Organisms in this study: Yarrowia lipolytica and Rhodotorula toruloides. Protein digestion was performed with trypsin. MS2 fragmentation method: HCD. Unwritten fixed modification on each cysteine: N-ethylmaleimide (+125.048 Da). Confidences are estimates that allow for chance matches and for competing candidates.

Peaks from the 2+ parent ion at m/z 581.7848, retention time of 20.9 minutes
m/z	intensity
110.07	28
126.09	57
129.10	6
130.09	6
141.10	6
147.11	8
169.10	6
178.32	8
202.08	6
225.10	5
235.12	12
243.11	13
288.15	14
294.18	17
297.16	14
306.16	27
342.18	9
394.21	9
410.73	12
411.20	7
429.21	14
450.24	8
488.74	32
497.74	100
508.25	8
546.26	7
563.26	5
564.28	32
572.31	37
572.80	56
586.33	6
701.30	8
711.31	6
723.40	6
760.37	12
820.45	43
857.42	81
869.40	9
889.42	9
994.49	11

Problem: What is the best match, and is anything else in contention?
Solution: APHPAHEEFK
Assignment confidence: 99%

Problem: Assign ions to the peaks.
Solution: 110.07 = imm(H); 129.10 = y1-H2O; 130.09 = y1-NH3; 141.10 = a2; 147.11 = y1; 169.10 = b2; 235.12 = internal-PH; 288.15 = b3-H2O; 294.18 = y2; 297.16 = b6-H2O++; 306.16 = b3; 429.21 = y7++; 488.74 = y8-H2O++; 497.74 = y8++; 546.26 = y9++; 711.31 = internal-PAHEEF; 760.37 = y6; 857.42 = y7; 869.40 = b8; 994.49 = y8

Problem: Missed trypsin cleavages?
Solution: No missed cleavages.

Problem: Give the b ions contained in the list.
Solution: b2, b3 and b8.